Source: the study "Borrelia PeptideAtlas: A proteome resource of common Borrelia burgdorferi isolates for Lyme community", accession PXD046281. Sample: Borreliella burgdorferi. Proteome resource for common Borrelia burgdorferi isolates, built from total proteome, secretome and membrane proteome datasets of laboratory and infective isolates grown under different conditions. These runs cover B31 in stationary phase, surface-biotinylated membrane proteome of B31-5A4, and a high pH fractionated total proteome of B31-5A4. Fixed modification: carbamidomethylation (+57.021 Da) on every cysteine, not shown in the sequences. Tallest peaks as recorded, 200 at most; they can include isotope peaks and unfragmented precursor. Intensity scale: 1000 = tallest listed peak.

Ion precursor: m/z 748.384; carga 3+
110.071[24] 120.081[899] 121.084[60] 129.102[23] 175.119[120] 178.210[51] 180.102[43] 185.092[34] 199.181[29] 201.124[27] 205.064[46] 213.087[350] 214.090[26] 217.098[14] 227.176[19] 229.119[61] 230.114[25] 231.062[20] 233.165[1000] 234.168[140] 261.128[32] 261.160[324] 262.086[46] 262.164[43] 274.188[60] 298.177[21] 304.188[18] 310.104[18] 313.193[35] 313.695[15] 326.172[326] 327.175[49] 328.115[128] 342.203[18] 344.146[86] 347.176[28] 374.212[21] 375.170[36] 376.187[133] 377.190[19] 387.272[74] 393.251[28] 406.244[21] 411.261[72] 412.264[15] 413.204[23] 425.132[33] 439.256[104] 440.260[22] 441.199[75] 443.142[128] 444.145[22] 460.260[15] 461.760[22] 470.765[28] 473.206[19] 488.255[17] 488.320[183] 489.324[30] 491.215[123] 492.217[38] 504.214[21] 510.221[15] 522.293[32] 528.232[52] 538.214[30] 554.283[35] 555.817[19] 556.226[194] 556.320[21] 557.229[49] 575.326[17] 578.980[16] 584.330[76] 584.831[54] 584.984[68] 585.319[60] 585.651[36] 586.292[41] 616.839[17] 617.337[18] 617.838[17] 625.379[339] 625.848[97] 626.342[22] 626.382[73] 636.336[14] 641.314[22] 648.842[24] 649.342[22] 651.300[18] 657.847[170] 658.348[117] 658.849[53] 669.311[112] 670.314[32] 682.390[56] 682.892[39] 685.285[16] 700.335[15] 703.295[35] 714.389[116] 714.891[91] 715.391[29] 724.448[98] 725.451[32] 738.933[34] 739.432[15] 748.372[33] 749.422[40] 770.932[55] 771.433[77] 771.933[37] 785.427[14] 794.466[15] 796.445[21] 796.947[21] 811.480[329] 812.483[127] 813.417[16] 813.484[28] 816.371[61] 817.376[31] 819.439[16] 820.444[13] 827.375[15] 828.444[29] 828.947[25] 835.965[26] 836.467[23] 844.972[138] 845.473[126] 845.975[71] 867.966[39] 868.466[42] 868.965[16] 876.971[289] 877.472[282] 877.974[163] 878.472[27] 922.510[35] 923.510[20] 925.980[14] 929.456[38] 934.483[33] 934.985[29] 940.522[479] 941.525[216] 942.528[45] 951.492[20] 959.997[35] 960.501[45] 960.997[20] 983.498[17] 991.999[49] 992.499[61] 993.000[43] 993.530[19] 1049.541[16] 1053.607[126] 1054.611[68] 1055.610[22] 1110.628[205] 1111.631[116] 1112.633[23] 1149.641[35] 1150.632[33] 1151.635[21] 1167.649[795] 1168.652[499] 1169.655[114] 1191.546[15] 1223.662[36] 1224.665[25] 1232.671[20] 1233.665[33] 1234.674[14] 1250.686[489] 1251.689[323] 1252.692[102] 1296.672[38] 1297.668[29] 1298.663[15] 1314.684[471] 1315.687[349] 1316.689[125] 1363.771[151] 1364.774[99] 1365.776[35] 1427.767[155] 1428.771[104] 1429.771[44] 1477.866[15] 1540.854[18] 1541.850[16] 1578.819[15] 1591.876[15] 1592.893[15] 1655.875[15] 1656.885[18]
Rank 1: FLDDPDLIM(+15.99)GGIESVHTLVR, 99%
Mods: oxidation on M9
Matched intensity: 89%
Precursor neutral mass: 2242.130 Da
Order taken from the database: F1-L2
Explained peaks: a2 at 233.165, imm F at 120.081, y11 at 1167.649, y11 M+1 at 1168.652, y12-CH4SO at 1250.686, y8 at 940.522, y12 at 1314.684, internal DP at 213.087, y12 M+1 at 1315.687, y5 at 625.379, y7 at 811.480, internal PDL at 326.172, b2 at 261.160, y12-CH4SO M+1 at 1251.689, y16^2+ at 876.971, y16^2+ M+1 at 877.472, y8 M+1 at 941.525, y10 at 1110.628, y4 at 488.320, y12^2+ at 657.847, y16^2+ M+2 at 877.974, y13 at 1427.767, y13-CH4SO at 1363.771, a2 M+1 at 234.168, y16-CH4SO^2+ at 844.972, b3 at 376.187, internal DDP at 328.115, internal DDPD at 443.142, y7 M+1 at 812.483, y9 at 1053.607, y16-CH4SO^2+ M+1 at 845.473, y12 M+2 at 1316.689, b4 at 491.215, y1 at 175.119, y12^2+ M+1 at 658.348, y10 M+1 at 1111.631, y13^2+ at 714.389, y11 M+2 at 1169.655, y13 M+1 at 1428.771, internal PDLI at 439.256, y12-CH4SO M+2 at 1252.692, y13-CH4SO M+1 at 1364.774, y6 at 724.448, y12-CH4SO^2+ at 625.848, y13^2+ M+1 at 714.891, internal LDD at 344.146, y14^2+ M+1 at 771.433, y11^2+ at 584.330, internal LDDP at 441.199, y3 at 387.272, y5 M+1 at 626.382, y16-CH4SO^2+ M+2 at 845.975, y9 M+1 at 1054.611, y18^2+ M+1 at 992.499, internal LD at 229.119, b7 at 816.371, imm F M+1 at 121.084, y2 at 274.188, y13-CH4SO^2+ at 682.390, y14^2+ at 770.932, y11^2+ M+1 at 584.831, y12^2+ M+2 at 658.849, internal PDL M+1 at 327.175, y18^2+ at 991.999, internal M(+15.99)GG at 262.086, internal M(+15.99)G at 205.064, y8 M+2 at 942.528, y18-CH4SO^2+ M+1 at 960.501, y13 M+2 at 1429.771, b2 M+1 at 262.164, y18^2+ M+2 at 993.000, y16-H2O^2+ M+1 at 868.466, internal PDLIM(+15.99) at 586.292, y13-CH4SO^2+ M+1 at 682.892, y16-H2O^2+ at 867.966, b8 at 929.456, y12-H2O at 1296.672, b4 M+1 at 492.217, y14^2+ M+2 at 771.933, internal IM(+15.99)GG at 375.170, y18-CH4SO^2+ at 959.997, y5^2+ at 313.193, y13-CH4SO M+2 at 1365.776, y11-H2O at 1149.641, y8-H2O at 922.510, b6 at 703.295, y14-CH4SO^2+ at 738.933, internal DP-CO at 185.092, y11-H2O M+1 at 1150.632, y17^2+ at 934.483, y6 M+1 at 725.451, internal IM(+15.99) at 261.128, b7 M+1 at 817.376, y4 M+1 at 489.324, y13^2+ M+2 at 715.391, y12-H2O M+1 at 1297.668, y15^2+ at 828.444, internal LI-CO at 199.181, y17^2+ M+1 at 934.985, y8^2+ at 470.765, y7 M+2 at 813.484, y16^2+ M+3 at 878.472, internal LD-CO at 201.124, internal DP M+1 at 214.090, y15^2+ M+1 at 828.947, y12-H2O^2+ at 648.842, imm H at 110.071, y10 M+2 at 1112.633, internal PDLI M+1 at 440.260, y12-CH4SO^2+ M+1 at 626.342, y8-H2O^2+ at 461.760, y9 M+2 at 1055.610, y12-H2O^2+ M+1 at 649.342, internal DDPD M+1 at 444.145, y15-CH4SO^2+ M+1 at 796.947, y10^2+ M+1 at 556.320, y7^2+ at 406.244, y15-CH4SO^2+ at 796.445, internal LIM(+15.99) at 374.212, y11-H2O M+2 at 1151.635, y8-H2O M+1 at 923.510, y18-CH4SO^2+ M+2 at 960.997, internal DD at 231.062, internal LI at 227.176, y10^2+ at 555.817, b4-H2O at 473.206, b3 M+1 at 377.190, internal DLI at 342.203, y15 M+1 at 1656.885, y14 at 1540.854, y5-H2O^2+ at 304.188, y11-H2O^2+ at 575.326, y16-H2O^2+ M+2 at 868.965, y15-H2O^2+ at 819.439, y14 M+1 at 1541.850, b6-H2O at 685.285, y15-CH4SO M+1 at 1592.893, y15 at 1655.875, y5^2+ M+1 at 313.695, y14-CH4SO^2+ M+1 at 739.432, y12-H2O M+2 at 1298.663, y15-CH4SO at 1591.876, y17-NH3^2+ at 925.980